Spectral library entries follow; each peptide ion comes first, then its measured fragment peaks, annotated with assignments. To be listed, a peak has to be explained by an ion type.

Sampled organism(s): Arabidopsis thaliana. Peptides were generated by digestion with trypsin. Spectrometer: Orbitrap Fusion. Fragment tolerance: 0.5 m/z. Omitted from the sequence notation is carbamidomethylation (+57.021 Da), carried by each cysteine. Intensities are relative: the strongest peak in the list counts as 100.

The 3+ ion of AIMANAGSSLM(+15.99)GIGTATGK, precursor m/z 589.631
147.14, 16% y(1)
157.17, 60% a(2)
185.11, 45% b(2)
187.12, 25% y(2)-NH3
305.15, 19% y(3)
316.26, 24% b(3)
376.22, 18% y(4)
387.15, 16% b(4)
426.28, 17% y(9)(2+)
477.23, 17% y(5)
534.31, 100% y(6)
535.29, 24% y(6) M+1
572.22, 21% b(6)
704.44, 88% y(8)
705.41, 24% y(8) M+1
851.41, 43% y(9)
Assignment confidence: firm